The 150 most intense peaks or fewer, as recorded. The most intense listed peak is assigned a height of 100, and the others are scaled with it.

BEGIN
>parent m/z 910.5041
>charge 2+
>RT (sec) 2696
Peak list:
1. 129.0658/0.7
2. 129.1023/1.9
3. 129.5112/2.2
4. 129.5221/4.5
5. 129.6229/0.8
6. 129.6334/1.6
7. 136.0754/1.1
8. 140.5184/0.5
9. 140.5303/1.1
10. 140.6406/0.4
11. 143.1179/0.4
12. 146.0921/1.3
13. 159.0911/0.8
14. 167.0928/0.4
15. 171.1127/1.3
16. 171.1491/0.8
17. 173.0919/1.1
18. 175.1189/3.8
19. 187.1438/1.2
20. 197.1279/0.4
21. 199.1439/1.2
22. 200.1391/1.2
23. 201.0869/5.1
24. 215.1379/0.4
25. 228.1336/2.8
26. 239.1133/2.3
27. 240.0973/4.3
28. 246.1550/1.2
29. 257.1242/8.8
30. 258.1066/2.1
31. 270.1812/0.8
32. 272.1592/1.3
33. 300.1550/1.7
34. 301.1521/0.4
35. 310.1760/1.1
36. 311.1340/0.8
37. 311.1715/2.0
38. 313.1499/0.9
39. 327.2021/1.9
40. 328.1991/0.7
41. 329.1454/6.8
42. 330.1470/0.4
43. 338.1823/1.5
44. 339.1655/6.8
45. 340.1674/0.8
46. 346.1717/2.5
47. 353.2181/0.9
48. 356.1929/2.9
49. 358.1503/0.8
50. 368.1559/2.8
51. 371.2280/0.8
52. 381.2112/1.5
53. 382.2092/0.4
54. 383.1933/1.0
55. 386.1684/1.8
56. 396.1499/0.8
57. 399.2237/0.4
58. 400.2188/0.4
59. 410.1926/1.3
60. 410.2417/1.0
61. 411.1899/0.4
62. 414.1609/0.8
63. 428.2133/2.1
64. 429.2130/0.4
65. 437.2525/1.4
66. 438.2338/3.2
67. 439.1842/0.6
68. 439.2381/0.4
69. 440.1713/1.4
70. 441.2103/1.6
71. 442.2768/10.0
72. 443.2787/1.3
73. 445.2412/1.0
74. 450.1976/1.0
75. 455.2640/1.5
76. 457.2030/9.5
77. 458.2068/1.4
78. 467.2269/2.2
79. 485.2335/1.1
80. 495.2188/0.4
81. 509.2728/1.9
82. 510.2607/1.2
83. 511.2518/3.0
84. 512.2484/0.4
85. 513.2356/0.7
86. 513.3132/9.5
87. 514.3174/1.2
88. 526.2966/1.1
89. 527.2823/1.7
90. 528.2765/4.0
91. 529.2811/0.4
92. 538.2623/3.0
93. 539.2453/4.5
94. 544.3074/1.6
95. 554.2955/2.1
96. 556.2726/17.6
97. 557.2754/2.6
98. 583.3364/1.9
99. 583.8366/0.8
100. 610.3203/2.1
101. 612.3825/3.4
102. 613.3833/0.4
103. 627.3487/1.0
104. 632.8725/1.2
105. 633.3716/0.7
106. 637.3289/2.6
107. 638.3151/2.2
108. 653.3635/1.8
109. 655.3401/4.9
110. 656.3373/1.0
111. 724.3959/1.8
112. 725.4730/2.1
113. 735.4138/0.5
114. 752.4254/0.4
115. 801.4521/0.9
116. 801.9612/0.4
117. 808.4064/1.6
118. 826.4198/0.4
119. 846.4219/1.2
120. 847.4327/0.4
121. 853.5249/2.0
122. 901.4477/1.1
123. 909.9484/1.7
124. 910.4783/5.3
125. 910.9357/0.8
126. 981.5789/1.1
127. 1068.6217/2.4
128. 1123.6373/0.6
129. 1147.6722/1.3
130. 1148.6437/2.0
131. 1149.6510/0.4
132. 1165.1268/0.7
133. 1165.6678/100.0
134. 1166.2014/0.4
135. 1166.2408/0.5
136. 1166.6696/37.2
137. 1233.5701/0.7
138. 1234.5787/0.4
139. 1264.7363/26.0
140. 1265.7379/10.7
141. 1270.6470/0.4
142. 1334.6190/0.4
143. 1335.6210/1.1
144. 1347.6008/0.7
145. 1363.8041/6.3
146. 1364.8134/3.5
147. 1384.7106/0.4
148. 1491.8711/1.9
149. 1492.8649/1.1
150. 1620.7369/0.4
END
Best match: AEQQVVPSQQLVAPVAR
How sure: near certain, 99%
Modifications: none
Elemental formula: C79H134N24O25
Calculated mass: 1818.9952 Da
Cleavages seen: 14 of 16
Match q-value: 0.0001
Measured neutral mass: 1818.994 Da
Ions assigned:
143.1179	internal-VA-CO
171.1127	internal-VA
171.1491	internal-VV-CO
173.0919	a2
175.1189	y1
197.1279	internal-VP
199.1439	internal-VV
200.1391	internal-QV-CO
201.0869	b2
228.1336	internal-QV
240.0973	internal-EQ-H2O
246.1550	y2
257.1242	internal-QQ
258.1066	internal-EQ
301.1521	a3
311.1340	b3-H2O
313.1499	internal-PSQ
327.2021	internal-QVV
328.1991	y3-NH3
329.1454	b3
330.1470	b3+i
356.1929	internal-QQV
368.1559	internal-EQQ-H2O
386.1684	internal-EQQ
441.2103	internal-PSQQ
442.2768	y4
443.2787	y4+i
455.2640	internal-QQVV
457.2030	b4
458.2068	b4+i
485.2335	internal-EQQV
513.3132	y5
514.3174	y5+i
526.2966	y10-NH3²⁺
528.2765	a5
529.2811	a5+i
538.2623	b5-H2O
539.2453	b5-NH3
554.2955	internal-PSQQL
556.2726	b5
557.2754	b5+i
583.3364	y11²⁺
583.8366	y11²⁺+i
612.3825	y6
613.3833	y6+i
627.3487	a6
632.8725	y12²⁺
633.3716	y12²⁺+i
637.3289	b6-H2O
638.3151	b6-NH3
653.3635	internal-PSQQLV
655.3401	b6
656.3373	b6+i
725.4730	y7
801.4521	y15-H2O²⁺
853.5249	y8
981.5789	y9
1068.6217	y10
1148.6437	y11-NH3
1149.6510	y11-NH3+i
1165.6678	y11
1166.6696	y11+i
1264.7363	y12
1265.7379	y12+i
1363.8041	y13
1364.8134	y13+i
1491.8711	y14
1492.8649	y14+i

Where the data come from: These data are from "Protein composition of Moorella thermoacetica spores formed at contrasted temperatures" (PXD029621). The sample material stems from Moorella thermoacetica ATCC 39073. Protease: trypsin. Instrument used: Exactive Plus. Fragmentation used: HCD.